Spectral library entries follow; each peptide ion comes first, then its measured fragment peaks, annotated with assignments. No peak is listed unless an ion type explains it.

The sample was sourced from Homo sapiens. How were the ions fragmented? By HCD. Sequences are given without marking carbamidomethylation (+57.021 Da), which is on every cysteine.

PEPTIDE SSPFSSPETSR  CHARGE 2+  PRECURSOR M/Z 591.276
120.0809	2	imm F
147.0764	7	a2
175.0714	4	b2
175.1193	2	y1
245.1288	31	y2-NH3
254.1129	5	b3-H2O
295.1517	2	y5++
332.1600	13	SPF internal
338.6636	2	y6++
363.2014	3	y3
373.1754	4	y7-H2O++
401.1798	7	b4-H2O
419.1916	6	b4
488.2106	1	b5-H2O
495.2405	21	y9-H2O++
504.2437	100	y9++
547.7599	2	y10++
582.2689	5	prec-H2O++
589.2958	49	y5
676.3253	31	y6
745.3503	2	y7-H2O
763.3583	98	y7
892.4075	3	y8-H2O
910.4285	44	y8
1007.4782	22	y9
How sure: secure, 99%

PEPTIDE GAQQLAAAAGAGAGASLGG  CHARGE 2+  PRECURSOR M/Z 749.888
101.0714	53	a2
129.0662	36	b2
133.0609	10	y2
171.1131	22	LG internal
173.1287	39	SL-CO internal
200.1031	9	AQ internal
201.1236	62	SL internal
239.1140	11	b3-H2O
240.0976	12	b3-NH3
246.1450	39	y3
257.1243	89	b3
313.1867	9	QLA internal
328.1618	32	AQQ internal
333.1761	11	y4
367.1726	21	b4-H2O
370.2082	23	QQL internal
384.2239	19	QLAA internal
385.1828	59	b4
441.2448	17	AQQL internal
461.2366	12	y6
470.2726	12	a5
480.2561	9	b5-H2O
481.2414	36	b5-NH3
498.2672	66	b5
551.2946	10	b6-H2O
552.2792	41	b6-NH3
569.3045	92	b6
589.2946	54	y8
623.3130	35	b7-NH3
640.3415	86	b7
642.3182	9	y9-H2O
660.3318	19	y9
693.3682	19	b8-H2O
694.3516	26	b8-NH3
711.3788	100	b8
717.3531	79	y10
764.4059	23	b9-H2O
765.3860	11	b9-NH3
782.4161	84	b9
788.3911	55	y11
839.4366	35	b10
859.4296	41	y12
910.4724	31	b11
930.4620	28	y13
967.4907	23	b12
1038.5299	31	b13
1166.5913	11	b15
1235.6099	29	b16-H2O
How sure: secure, 99%

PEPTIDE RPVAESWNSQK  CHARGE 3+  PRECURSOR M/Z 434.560
129.1023	35	y1-H2O
130.0863	10	y1-NH3
147.1128	9	y1
159.0913	84	imm W
201.0861	6	AE internal
202.0815	6	NS internal
246.1232	13	SW-CO internal
254.1607	37	b2
258.1444	9	y2-NH3
274.1183	8	SW internal
275.1682	5	y2
323.1526	26	y5-NH3++
325.2365	6	a3
353.2285	84	b3
362.2034	50	y3
388.1631	6	SWN internal
396.2695	42	a4
424.2661	88	b4
459.2195	39	y4-NH3
476.2473	92	y4
525.3133	10	a5
553.3101	100	b5
622.3321	30	b6-H2O
640.3406	86	b6
645.3005	10	y5-NH3
662.3268	40	y5
731.3377	7	y6-H2O
749.3549	54	y6
826.4180	11	b7
How sure: secure, 99%

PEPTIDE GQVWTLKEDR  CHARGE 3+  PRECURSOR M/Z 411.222
158.0934	5	a2
159.0928	43	imm W
169.0620	50	b2-NH3
175.1202	34	y1
186.0887	67	b2
187.1456	12	TL-CO internal
215.1401	3	TL internal
242.1875	3	LK internal
258.1624	23	VW-CO internal
260.1406	5	WT-CO internal
265.6338	5	y4-NH3++
270.1237	2	WT-H2O internal
274.1472	8	y4++
285.1571	4	b3
286.1572	22	VW internal
288.1355	7	WT internal
290.1478	31	y2
330.6895	10	y5++
369.1935	6	VWT-H2O internal
372.2070	10	y6-H2O++
381.2141	44	y6++
383.2104	3	WTL-H2O internal
387.2067	7	VWT internal
401.1776	3	y3-H2O
401.2227	2	WTL internal
405.5507	2	prec-NH3+++
419.1911	38	y3
465.2493	14	y7-H2O++
465.7454	17	y7-NH3++
474.2540	77	y7++
514.7840	13	y8-H2O++
523.7889	56	y8++
530.2604	2	y4-NH3
547.2878	57	y4
579.3051	56	y9-NH3++
660.3719	47	y5
743.4073	4	y6-H2O
744.4005	5	y6-NH3
761.4196	100	y6
947.5021	10	y7
How sure: secure, 99%

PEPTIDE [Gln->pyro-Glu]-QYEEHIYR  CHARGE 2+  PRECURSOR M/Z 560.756
110.0716	34	imm H
136.0757	20	imm Y
175.1188	43	y1
247.1073	43	a2
249.0975	7	EH-H2O internal
251.1498	6	HI internal
267.1081	5	EH internal
275.1015	25	b2
294.6664	48	y4++
321.1521	4	y2-NH3
338.1819	100	y2
350.1825	20	y5-H2O++
359.1862	5	y5++
396.1481	3	EEH internal
404.1435	13	b3
414.7014	21	y6-H2O++
423.7062	5	y6++
451.2665	79	y3
505.2400	3	y7++
551.7519	29	prec-H2O++
571.2937	4	y4-NH3
588.3246	83	y4
642.2503	28	a5
670.2467	48	b5
717.3647	40	y5
755.3306	4	a6
783.3294	21	b6
828.4046	4	y6-H2O
846.4059	19	y6
How sure: secure, 99%

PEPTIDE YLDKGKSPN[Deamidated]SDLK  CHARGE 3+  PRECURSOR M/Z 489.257
129.1023	25	y1-H2O
130.0864	14	y1-NH3
136.0757	100	imm Y
147.1127	22	y1
201.1232	2	LD-CO internal
203.0659	2	N[Deamidated]S internal
229.1172	1	LD internal
242.1861	4	y2-H2O
249.1595	34	a2
260.1967	41	y2
277.1539	5	b2
318.0926	3	N[Deamidated]SD internal
375.2216	4	y3
462.2561	13	y4
537.7922	10	y10++
577.2858	10	y5
586.3020	2	y11-H2O++
595.3063	35	y11++
642.8375	1	y12-H2O++
651.8478	31	y12++
652.3497	39	y12++ 13C
889.4772	2	b8
929.4551	1	y9-NH3
How sure: secure, 99%